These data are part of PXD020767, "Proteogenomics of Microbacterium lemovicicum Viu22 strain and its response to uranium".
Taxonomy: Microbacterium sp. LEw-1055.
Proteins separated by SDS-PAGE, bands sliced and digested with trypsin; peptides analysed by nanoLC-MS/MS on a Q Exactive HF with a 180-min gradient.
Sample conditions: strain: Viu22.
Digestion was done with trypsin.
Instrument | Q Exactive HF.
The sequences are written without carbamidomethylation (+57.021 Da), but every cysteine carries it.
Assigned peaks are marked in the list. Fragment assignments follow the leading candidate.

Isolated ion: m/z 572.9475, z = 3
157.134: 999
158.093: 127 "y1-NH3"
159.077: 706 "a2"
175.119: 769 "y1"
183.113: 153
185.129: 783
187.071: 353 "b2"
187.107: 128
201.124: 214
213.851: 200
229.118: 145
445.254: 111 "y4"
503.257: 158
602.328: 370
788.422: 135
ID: DAADRDTLEREAAQR, 0.60
Observed mass: 1715.821 Da